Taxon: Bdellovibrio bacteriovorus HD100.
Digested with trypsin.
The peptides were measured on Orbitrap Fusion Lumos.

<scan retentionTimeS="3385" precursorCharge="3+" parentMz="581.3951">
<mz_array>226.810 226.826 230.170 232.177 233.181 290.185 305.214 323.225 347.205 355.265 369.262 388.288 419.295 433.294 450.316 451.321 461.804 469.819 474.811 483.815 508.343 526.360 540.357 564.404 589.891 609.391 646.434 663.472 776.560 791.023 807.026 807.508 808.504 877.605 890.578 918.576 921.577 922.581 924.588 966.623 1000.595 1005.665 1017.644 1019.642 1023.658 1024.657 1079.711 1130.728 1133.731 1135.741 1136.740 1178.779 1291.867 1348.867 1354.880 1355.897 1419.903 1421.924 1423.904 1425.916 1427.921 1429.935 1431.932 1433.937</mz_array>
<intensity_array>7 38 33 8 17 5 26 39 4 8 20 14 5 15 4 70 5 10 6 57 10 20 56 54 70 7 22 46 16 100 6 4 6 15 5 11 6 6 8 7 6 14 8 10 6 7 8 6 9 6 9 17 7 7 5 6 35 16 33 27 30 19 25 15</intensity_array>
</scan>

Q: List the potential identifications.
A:
- [TMTpro]-K[TMTpro]QTIVIK[TMTpro] | 0.99

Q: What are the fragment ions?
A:
305.21 → whole tag
369.26 → b1^2+
433.29 → b2^2+
451.32 → y1
474.81 → b3-H2O^2+
483.82 → b3^2+
540.36 → b4^2+
564.40 → y2
589.89 → b5^2+
646.43 → b6^2+
663.47 → y3
776.56 → y4
877.61 → y5
966.62 → b3
1005.67 → y6
1079.71 → b4
1178.78 → b5
1291.87 → b6

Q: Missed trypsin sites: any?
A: Missed cleavages: 1; C-terminal to K1.